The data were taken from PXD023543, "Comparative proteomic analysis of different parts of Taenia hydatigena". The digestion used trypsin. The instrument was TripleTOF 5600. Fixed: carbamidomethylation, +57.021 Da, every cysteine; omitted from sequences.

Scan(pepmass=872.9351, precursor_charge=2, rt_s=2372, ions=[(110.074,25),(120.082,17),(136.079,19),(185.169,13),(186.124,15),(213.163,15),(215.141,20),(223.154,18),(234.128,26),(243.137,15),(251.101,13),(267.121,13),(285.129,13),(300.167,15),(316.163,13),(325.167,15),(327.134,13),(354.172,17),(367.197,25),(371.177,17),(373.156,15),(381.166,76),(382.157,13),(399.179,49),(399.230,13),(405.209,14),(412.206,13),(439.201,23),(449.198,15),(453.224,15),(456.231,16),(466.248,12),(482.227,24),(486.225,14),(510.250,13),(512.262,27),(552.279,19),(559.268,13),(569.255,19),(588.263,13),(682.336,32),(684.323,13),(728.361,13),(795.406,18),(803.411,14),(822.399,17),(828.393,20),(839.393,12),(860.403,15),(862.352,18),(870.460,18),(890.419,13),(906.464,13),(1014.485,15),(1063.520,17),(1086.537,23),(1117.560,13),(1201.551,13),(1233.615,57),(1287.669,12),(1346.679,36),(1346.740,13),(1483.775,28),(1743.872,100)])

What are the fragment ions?
367.197	y3+ +YGK
482.227	y4+ +D
569.255	y5+ +S
682.336	y6+ +L
1086.537	y9+ +YQI
1233.615	y10+ +F
1346.679	y11+ +I
1483.775	y12+ +H
399.179	b3+ +NFH
512.262	b4+ +I
822.399	b6+ +FY
1063.520	b8+ +QI
186.124	y2-H2O+
906.464	y8-NH3+
381.166	b3-H2O+
382.157	b3-NH3+
234.128	a2+
371.177	a3+
552.279	internal-IFYQ
110.074	Imm-H
120.082	Imm-F

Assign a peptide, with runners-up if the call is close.
NFHIFYQILSDYGK [high]